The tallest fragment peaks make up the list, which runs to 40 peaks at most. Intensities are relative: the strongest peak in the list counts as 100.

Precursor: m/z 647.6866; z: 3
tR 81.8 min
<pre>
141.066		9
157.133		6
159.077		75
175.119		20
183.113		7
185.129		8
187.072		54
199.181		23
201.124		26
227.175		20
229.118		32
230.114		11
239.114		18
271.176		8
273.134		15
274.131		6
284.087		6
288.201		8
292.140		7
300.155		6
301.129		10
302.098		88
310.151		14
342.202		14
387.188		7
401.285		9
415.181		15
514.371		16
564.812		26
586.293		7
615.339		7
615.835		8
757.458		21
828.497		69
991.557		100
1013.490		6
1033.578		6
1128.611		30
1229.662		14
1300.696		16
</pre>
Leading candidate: DADLLLATHYANELLLR, 99%
Mods: none
Theoretical neutral mass: 1940.0367 Da
Bonds covered: 13 of 16
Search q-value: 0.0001
Order taken from the database: D1-A2, N12-E13
Fragment annotation: y8 (991.557); b3 (302.098); a2 (159.077); y7 (828.497); b2 (187.072); int(DL) (229.118); y9 (1128.611); y9++ (564.812); int(DL-CO) (201.124); int(LL-CO) (199.181); y6 (757.458); int(LL) (227.175); y1 (175.119); int(TH) (239.114); y11 (1300.696); y4 (514.371); int(HY-CO) (273.134); b4 (415.181); int(DLL) (342.202); y10 (1229.662); int(ATH) (310.151); int(HY) (301.129); y3 (401.285); y2 (288.201); y2-NH3 (271.176); int(LA) (185.129); int(ATH-H2O) (292.140); a4 (387.188); y10++ (615.339); b3-H2O (284.087); int(LA-CO) (157.133); int(ADL) (300.155)

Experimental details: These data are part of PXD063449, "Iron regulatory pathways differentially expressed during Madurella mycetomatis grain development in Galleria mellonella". Taxon: Madurella mycetomatis. Experimental condition: strain: MM55; material: mycelia; treatment: iron limitation; time: 7 days; medium: iron-deplete yeast nitrogen base with glucose and glutamine, pH 6.5; extract: SDS lysate, FASP tryptic digest. The protease here was trypsin. Fragmentation: HCD; instrument: Q Exactive.